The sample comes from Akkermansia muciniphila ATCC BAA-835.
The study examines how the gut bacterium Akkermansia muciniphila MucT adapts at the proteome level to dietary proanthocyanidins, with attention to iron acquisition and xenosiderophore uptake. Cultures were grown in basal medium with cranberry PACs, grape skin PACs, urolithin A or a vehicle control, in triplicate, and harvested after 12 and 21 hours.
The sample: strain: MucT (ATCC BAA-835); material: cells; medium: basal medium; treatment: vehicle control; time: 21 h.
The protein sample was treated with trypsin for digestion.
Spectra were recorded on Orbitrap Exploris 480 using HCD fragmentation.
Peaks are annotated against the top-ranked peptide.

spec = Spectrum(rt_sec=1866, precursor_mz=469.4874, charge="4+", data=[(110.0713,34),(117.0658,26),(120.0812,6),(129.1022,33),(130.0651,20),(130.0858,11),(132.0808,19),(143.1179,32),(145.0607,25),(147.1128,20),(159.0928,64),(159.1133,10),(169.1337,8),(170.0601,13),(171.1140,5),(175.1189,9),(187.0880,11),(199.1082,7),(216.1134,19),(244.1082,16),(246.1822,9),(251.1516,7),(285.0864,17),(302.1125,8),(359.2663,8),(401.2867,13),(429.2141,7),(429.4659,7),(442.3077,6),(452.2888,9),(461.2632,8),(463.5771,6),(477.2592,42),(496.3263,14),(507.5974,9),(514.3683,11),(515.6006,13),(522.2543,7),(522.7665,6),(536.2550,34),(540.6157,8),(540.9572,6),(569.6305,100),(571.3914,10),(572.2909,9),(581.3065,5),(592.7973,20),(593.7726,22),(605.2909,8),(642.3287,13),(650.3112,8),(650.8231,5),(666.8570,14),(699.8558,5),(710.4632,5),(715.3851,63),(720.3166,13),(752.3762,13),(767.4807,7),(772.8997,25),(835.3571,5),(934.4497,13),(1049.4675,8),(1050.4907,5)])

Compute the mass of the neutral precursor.
Neutral mass = 4 × (m/z − 1.00728) = 1873.920 Da.

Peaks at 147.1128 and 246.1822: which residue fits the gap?
The spacing comes out at 99.0694. That corresponds to valine (V), residue mass 99.0684.

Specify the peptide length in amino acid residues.
The peptide is 16 residues long.

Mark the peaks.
{"immonium W": 159.0928, "y12²⁺": 715.3851, "y12³⁺": 477.2592, "immonium H": 110.0713, "y1-H2O": 129.1022, "a2": 117.0658, "y13²⁺": 772.8997, "b2": 145.0607, "y1": 147.1128, "y4": 496.3263, "y11²⁺": 666.8570, "internal PYRGMD": 720.3166, "y13³⁺": 515.6006, "y1-NH3": 130.0858, "y2": 246.1822, "internal PYRGM": 605.2909, "y3": 359.2663, "y6": 710.4632}

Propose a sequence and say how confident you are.
SGWDPYRGMDTLHLVK
Conf.: 0.99